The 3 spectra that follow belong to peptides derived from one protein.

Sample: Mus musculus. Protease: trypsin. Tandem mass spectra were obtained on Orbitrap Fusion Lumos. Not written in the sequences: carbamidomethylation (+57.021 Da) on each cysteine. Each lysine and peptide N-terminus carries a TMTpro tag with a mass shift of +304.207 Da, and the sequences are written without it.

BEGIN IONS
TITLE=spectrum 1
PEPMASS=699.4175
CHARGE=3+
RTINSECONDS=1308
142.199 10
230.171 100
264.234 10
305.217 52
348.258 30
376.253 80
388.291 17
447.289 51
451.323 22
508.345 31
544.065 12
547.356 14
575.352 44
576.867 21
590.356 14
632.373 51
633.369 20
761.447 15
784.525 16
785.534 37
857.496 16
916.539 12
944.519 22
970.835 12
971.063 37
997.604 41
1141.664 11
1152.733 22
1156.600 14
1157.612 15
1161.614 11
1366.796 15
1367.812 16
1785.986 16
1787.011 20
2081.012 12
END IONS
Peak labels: 451.323 [y1], 508.345 [y2], 1152.733 [y5], 576.867 [y5^2+], 1367.812 [y8], 761.447 [y10^2+], 376.253 [b1], 447.289 [b2], 575.352 [b3], 632.373 [b4], 857.496 [b7], 944.519 [b8], 1156.600 [b10], 348.258 [a1], 547.356 [a3], 305.217 [cleaved tag], 1157.612 [b10 13C]
Match: AAQGPAGSPDKGK
Match confidence: 99%
Not ruled out: none in contention

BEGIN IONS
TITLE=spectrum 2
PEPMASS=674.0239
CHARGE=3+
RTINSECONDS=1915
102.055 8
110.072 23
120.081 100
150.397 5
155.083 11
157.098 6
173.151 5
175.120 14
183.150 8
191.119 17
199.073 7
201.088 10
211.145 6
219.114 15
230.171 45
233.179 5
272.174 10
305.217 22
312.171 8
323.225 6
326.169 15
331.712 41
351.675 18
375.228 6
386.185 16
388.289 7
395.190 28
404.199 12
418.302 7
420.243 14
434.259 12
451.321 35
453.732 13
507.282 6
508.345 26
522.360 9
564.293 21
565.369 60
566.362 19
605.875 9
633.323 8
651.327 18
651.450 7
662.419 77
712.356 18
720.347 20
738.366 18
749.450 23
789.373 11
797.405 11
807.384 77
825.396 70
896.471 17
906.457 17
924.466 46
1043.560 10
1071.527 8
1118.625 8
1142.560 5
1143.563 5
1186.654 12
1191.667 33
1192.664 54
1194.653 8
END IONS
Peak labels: 451.321 [y1], 508.345 [y2], 565.369 [y3], 662.419 [y4], 331.712 [y4^2+], 749.450 [y5], 375.228 [y5^2+], 420.243 [b1], 507.282 [b2], 564.293 [b3], 651.327 [b4], 738.366 [b5], 825.396 [b6], 924.466 [b7], 1071.527 [b8], 1142.560 [b9], 633.323 [b4-H2O], 720.347 [b5-H2O], 807.384 [b6-H2O], 906.457 [b7-H2O], 896.471 [a7], 155.083 [internal-PG], 191.119 [internal-FA-CO], 201.088 [internal-AE], 219.114 [internal-FA], 102.055 [imm E], 120.081 [imm F], 305.217 [cleaved tag], 1143.563 [b9 13C]
Match: DSGSSSVFAESPGGK
Match confidence: 99%
Not ruled out: none in contention

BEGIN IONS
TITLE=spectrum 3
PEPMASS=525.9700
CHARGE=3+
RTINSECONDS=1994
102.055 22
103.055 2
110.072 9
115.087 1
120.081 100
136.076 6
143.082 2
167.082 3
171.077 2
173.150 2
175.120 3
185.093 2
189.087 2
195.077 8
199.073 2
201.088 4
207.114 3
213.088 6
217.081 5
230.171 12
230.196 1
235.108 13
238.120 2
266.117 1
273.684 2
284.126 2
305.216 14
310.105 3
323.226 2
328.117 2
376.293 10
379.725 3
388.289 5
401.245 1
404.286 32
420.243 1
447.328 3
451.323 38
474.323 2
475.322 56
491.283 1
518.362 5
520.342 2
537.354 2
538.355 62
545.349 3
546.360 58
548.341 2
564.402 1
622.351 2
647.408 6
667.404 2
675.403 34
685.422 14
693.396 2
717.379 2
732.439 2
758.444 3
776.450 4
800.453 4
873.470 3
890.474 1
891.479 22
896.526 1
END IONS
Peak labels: 451.323 [y1], 538.355 [y2], 685.422 [y3], 800.453 [y4], 404.286 [b1], 475.322 [b2], 546.360 [b3], 675.403 [b4], 776.450 [b5], 891.479 [b6], 520.342 [y2-H2O], 758.444 [b5-H2O], 873.470 [b6-H2O], 376.293 [a1], 447.328 [a2], 518.362 [a3], 647.408 [a4], 115.087 [internal-AA-CO], 143.082 [internal-AA], 189.087 [internal-TD-CO], 199.073 [internal-TD-H2O], 201.088 [internal-AE], 207.114 [internal-FS-CO], 217.081 [internal-TD], 235.108 [internal-FS], 102.055 [imm E], 120.081 [imm F], 305.216 [cleaved tag]
Match: VAAETDFSK
Match confidence: 99%
Not ruled out: none in contention

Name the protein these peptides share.
SRC kinase signaling inhibitor 1 (Srcin1, Q9QWI6).

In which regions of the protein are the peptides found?
DSGSSSVFAESPGGK (578-592), VAAETDFSK (915-923), AAQGPAGSPDKGK (1178-1190).

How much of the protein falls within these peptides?
Coverage: 37 of 1250 residues, 3%.